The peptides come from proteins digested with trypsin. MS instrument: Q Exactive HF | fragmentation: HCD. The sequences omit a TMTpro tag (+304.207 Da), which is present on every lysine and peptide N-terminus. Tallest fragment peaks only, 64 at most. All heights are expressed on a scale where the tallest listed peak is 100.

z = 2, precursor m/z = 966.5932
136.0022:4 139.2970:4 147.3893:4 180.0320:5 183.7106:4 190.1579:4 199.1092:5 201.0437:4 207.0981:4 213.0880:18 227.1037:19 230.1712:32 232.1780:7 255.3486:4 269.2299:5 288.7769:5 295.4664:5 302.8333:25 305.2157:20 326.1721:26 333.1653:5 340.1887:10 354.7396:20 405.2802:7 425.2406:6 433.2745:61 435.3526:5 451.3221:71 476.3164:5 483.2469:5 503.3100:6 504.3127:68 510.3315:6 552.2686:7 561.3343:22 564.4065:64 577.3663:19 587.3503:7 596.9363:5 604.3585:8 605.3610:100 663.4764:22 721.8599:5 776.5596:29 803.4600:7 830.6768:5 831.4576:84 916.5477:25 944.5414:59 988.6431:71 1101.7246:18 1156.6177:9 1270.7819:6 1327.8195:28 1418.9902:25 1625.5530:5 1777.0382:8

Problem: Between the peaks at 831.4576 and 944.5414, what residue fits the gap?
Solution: Observed 113.0838, residue mass 113.0841, matched to leucine or isoleucine (L/I).

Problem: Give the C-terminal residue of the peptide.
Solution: K = lysine.

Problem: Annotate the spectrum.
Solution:
m/z 451.32: y1 +K
m/z 564.41: y2 +L
m/z 663.48: y3 +V
m/z 776.56: y4 +I
m/z 988.64: y6 +PD
m/z 1101.72: y7 +I
m/z 1327.82: y9 +PE
m/z 433.27: b1 +Q
m/z 504.31: b2 +A
m/z 605.36: b3 +T
m/z 831.46: b5 +PE
m/z 944.54: b6 +I
m/z 1156.62: b8 +PD
m/z 587.35: b3-H2O
m/z 405.28: a1
m/z 476.32: a2
m/z 577.37: a3
m/z 803.46: a5
m/z 916.55: a6
m/z 199.11: int. TP
m/z 213.09: int. PD
m/z 227.10: int. PE
m/z 326.17: int. IPD
m/z 340.19: int. PEI
m/z 425.24: int. PDIV
m/z 552.27: int. PEIPD
m/z 305.22: tag ion

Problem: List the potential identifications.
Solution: QATPEIPDIVLK
Estimated confidence: confident

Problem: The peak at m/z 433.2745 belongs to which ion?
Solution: The peak at m/z 433.2745 is the ion b1, which here means the first residue (Q), charge 1+.

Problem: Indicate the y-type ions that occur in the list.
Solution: y1, y2, y3, y4, y6, y7 and y9.

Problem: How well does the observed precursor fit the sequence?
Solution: Theoretical m/z = 966.5867, thus error = +6.7 ppm.